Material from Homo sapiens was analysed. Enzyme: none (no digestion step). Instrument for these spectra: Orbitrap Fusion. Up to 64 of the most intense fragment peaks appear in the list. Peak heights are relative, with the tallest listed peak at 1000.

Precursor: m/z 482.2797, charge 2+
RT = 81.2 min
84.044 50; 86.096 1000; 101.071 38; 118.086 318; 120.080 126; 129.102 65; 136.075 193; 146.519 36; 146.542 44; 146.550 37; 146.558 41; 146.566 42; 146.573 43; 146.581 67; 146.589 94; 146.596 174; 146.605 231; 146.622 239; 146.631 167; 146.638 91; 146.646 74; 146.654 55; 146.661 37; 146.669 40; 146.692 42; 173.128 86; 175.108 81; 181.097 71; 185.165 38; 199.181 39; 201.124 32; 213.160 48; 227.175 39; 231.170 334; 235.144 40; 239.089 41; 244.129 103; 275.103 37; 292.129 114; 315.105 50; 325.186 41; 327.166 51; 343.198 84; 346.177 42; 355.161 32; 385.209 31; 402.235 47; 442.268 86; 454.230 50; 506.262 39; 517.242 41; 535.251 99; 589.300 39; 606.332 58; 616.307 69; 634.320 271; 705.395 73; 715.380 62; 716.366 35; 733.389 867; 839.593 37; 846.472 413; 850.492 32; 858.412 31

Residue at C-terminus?
Valine (V).

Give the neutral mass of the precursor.
Neutral mass = 2 × (m/z − 1.00728) = 962.545 Da.

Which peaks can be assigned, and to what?
imm. Q-17	84.044
imm. L/I	86.096
imm. Q	101.071
y1	118.086
imm. Y	136.075
y2-18	213.160
y2	231.170
internal-SGV	244.129
b2-17	275.103
b2	292.129
internal-SGVV	343.198
b5-18	517.242
b5	535.251
b6-18	616.307
b6	634.320
a7	705.395
b7-18	715.380
b7-17	716.366
b7	733.389
b8	846.472

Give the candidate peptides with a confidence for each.
YQSGVVVLV
P(correct): 99%
Also possible: none

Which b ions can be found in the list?
b2, b5, b6, b7 and b8.

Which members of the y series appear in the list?
y1 and y2.